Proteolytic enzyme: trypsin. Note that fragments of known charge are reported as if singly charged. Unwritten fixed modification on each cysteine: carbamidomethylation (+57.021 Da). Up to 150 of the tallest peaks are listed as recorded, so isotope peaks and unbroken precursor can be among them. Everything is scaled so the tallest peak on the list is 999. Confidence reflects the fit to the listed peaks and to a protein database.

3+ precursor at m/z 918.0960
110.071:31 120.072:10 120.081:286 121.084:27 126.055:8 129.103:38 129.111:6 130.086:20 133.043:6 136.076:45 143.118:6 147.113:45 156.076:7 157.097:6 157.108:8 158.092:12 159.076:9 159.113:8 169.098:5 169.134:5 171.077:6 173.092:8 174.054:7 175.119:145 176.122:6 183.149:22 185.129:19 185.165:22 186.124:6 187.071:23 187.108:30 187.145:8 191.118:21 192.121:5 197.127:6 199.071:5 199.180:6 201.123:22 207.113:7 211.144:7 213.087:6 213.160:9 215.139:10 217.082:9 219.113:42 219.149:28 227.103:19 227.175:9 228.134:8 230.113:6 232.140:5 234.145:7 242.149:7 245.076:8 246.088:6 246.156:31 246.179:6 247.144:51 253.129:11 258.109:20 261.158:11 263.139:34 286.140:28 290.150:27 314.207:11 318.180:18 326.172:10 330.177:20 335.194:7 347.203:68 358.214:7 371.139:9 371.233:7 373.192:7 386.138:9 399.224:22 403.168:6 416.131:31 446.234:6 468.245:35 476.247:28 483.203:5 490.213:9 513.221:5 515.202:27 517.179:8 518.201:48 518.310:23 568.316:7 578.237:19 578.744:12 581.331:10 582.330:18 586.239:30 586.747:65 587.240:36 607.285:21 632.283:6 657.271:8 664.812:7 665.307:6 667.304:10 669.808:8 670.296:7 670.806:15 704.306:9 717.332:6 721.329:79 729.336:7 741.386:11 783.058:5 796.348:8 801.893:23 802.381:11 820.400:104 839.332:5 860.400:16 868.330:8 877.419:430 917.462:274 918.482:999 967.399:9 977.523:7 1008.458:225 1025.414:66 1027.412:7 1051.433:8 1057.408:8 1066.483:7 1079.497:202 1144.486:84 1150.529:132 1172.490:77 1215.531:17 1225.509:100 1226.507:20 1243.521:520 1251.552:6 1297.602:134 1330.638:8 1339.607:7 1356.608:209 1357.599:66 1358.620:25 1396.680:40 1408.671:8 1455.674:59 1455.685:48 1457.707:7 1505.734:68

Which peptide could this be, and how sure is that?
SVLDDHEDNFAIVFAAMGVNMETAR
Match confidence: confident, 99%

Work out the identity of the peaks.
110.071 -> immonium H; 120.081 -> immonium F; 121.084 -> immonium F 13C; 129.103 -> int(GV-CO); 157.097 -> int(GV); 157.108 -> y1-H2O; 158.092 -> y1-NH3; 159.113 -> a2; 169.098 -> b2-H2O; 173.092 -> int(TA); 175.119 -> y1; 176.122 -> y1 13C; 185.129 -> int(AI); 185.165 -> int(VL-CO); 187.108 -> b2; 191.118 -> int(FA-CO); 192.121 -> int(FA-CO) 13C; 213.160 -> int(VL); 217.082 -> int(ED-CO); 219.113 -> int(FA); 219.149 -> int(VF-CO); 230.113 -> y4-NH3^2; 245.076 -> int(ED); 246.156 -> y2; 247.144 -> int(VF); 290.150 -> int(FAA); 318.180 -> int(VFA); 330.177 -> y3-NH3; 347.203 -> y3; 476.247 -> y4; 578.237 -> b10-NH3^2; 586.747 -> b10^2; 607.285 -> y5; 667.304 -> b6; 669.808 -> b12-H2O^2; 670.296 -> b12-NH3^2; 704.306 -> y6-NH3; 721.329 -> y6; 796.348 -> b7; 802.381 -> y7-H2O; 820.400 -> y7; 860.400 -> y8-NH3; 877.419 -> y8; 1008.458 -> y9; 1025.414 -> b9; 1079.497 -> y10; 1144.486 -> a10; 1150.529 -> y11; 1172.490 -> b10; 1215.531 -> a11; 1225.509 -> b11-H2O; 1226.507 -> b11-H2O 13C; 1243.521 -> b11; 1297.602 -> y12; 1356.608 -> b12; 1396.680 -> y13; 1455.674 -> b13

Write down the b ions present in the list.
b2, b6, b7, b9, b10, b11, b12 and b13.

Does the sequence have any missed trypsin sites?
None were missed.

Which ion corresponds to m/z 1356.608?
At m/z 1356.608: b12, corresponding to the first 12 residues (SVLDDHEDNFAI), charge 1+.